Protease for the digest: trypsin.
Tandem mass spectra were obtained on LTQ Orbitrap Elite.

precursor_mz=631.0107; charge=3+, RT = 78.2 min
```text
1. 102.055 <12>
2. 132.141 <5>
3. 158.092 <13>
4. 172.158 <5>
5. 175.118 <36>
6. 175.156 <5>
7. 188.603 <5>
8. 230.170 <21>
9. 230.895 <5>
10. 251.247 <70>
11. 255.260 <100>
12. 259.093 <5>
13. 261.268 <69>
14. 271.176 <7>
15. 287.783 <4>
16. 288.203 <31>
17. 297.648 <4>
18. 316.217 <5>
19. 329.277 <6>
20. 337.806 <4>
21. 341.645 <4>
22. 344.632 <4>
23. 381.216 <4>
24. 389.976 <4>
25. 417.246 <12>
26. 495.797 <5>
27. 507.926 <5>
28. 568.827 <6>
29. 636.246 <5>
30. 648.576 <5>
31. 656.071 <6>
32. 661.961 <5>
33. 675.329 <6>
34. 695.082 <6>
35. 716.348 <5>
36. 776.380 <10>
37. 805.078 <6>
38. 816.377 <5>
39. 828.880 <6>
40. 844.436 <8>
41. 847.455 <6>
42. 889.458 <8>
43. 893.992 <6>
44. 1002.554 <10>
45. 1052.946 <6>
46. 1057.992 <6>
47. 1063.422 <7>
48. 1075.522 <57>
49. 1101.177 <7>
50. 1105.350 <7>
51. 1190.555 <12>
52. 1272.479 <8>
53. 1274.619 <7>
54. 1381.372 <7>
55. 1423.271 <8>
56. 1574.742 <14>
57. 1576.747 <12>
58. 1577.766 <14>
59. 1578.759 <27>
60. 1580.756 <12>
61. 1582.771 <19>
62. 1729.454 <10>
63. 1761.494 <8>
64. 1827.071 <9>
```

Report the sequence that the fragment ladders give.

A neutral mass of 1890.010 Da follows from the precursor at m/z 631.0107 with charge 3+.

y ladder, read from the C-terminal end, beginning with water plus a proton (19.018):
y1 175.118: +156.100 = R
y2 288.203: +113.085 = L/I
y3 417.246: +129.043 = E
y5 675.329: +258.083 = possibly E + E
y6 776.380: +101.051 = T
y7 889.458: +113.078 = L/I
y 1075.522: +186.064 = tentatively W, or A + D, or E + G, order unknown
y 1190.555: +115.033 = D
Last y ion to whole peptide (MH+): 700.46 = tentatively K(+229.16) + N, after taking off the terminal +229.16, order unknown

That gives <700.46>D<186.064>LT<258.083>ELR; these steps do not settle the rest. L stands for leucine or isoleucine, which have the same mass.

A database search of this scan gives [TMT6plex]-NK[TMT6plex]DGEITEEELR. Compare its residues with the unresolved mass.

[TMT6plex]-NK[TMT6plex] weighs 700.464, for the gap of 700.46.
GE weighs 186.064, for the gap of 186.064.
EE weighs 258.085, for the gap of 258.083.
Peptide mass: 1890.010 Da (calculated).

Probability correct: 99%
Assignments: 175.12 is y1 +R, 288.20 is y2 +L, 417.25 is y3 +E, 675.33 is y5 +EE, 776.38 is y6 +T, 889.46 is y7 +I, 1075.52 is y9 +GE, 1190.56 is y10 +D, 1002.55 is b5, 158.09 is y1-NH3, 271.18 is y2-NH3, 316.22 is a1, 102.06 is immonium E, 230.17 is intact tag